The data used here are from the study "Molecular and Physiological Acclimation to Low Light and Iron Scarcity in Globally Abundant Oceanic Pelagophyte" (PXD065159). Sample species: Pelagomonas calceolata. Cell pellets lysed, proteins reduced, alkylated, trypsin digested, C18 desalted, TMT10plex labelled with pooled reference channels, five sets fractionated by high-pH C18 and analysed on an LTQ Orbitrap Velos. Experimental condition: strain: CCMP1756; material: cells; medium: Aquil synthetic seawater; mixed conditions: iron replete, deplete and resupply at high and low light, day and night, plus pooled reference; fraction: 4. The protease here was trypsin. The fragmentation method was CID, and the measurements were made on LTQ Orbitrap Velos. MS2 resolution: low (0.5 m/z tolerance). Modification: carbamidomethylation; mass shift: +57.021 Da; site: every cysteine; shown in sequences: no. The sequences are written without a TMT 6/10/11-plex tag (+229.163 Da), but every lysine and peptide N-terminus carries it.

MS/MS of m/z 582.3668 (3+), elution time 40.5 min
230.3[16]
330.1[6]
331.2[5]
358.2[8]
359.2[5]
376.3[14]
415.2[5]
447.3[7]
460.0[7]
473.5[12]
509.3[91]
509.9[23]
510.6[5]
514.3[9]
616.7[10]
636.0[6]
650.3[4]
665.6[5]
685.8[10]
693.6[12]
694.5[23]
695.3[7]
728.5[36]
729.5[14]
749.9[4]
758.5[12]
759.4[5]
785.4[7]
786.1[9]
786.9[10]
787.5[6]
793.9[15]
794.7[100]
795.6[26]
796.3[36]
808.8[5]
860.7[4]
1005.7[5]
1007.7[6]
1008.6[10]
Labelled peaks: 376.3 is y1, 415.2 is b2, 447.3 is y2, 460.0 is y4 2+, 509.3 is y5 2+, 514.3 is b3, 616.7 is y7 2+, 694.5 is y9 2+, 728.5 is b5, 729.5 is b5 M+1, 787.5 is y3-NH3
Peptide call: QGVVDVNKAK, 99%
Mods: only the fixed ones | Formula: C69[13C]12H140N17[15N]3O21 | Theoretical neutral mass: 1744.0816 Da | Precursor mass error: -1.7 ppm | Intensity explained: 37% | Bond coverage: 7 of 9 | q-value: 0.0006 | Protein match: Hsp70-Hsp90 organising protein (PECAL_1P32090, A0A8J2S883) | Neutral mass: 1744.079 Da | Order not shown by the fragments: V4-D5, N7-K8